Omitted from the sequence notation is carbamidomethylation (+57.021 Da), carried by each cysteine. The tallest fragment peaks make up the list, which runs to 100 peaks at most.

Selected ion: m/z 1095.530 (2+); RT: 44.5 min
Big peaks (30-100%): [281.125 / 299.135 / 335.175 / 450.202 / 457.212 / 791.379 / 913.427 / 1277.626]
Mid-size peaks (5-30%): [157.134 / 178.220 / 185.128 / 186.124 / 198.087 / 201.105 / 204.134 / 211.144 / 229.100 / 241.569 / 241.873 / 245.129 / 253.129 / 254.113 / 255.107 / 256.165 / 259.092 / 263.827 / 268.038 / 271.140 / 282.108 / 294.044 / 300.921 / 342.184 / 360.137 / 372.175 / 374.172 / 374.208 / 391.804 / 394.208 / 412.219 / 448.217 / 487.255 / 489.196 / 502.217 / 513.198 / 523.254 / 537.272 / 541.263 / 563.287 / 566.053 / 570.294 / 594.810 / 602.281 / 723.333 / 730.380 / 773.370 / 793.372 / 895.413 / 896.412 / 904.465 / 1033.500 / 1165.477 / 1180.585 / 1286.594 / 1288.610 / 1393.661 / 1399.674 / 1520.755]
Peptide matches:
* [+26.0157]-NGTLEEKDPFELPMIDMGK - 0.85
* something unlisted - 0.15
Modified residues: an acetaldehyde adduct on the N-terminus
Calculated mass: 2189.0384 Da
Share of listed intensity explained: 74%
Backbone bonds with an ion: 14 of 18
From protein: Uncharacterized protein (Fjoh_2068, A5FI74)
Position in protein: 174-192
Protein's organism: Flavobacterium johnsoniae
Neutral mass: 2189.045 Da
Stretches of unproven order: N1-G2, K7-D8, P13-M14, G18-K19
Annotation: y7 at 791.38; b3 at 299.14; b8 at 913.43; b3-H2O at 281.13; y4 at 450.20; y11 at 1277.63; int. PMID at 457.21; y3 at 335.18; b12 at 1399.67; y8 at 904.47; y2 at 204.13; b4-H2O at 394.21; a3 at 271.14; b11 at 1286.59; y5 at 563.29; int. PFEL at 487.26; b5 at 541.26; int. PM at 229.10; int. LPM at 342.18; int. DPFE at 489.20; int. PFE at 374.17; int. PF at 245.13; int. PM-CO at 201.11; y2-H2O at 186.12; y13 at 1520.76; b5-H2O at 523.25; b4 at 412.22; int. LEE at 372.18; y10 at 1180.59; b2 at 198.09; int. EEKD at 502.22; y9 at 1033.50; y7-H2O at 773.37; b3-NH3 at 282.11; b8-H2O at 895.41; int. EE at 259.09; int. LP at 211.14

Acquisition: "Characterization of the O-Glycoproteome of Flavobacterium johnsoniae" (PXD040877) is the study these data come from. Material from Flavobacterium johnsoniae UW101 was analysed. Sample conditions: strain: UW101; extract: SDS-PAGE gel bands, trypsin digest. Digestion of the proteins employed trypsin. Instrument of acquisition: Orbitrap Fusion Lumos.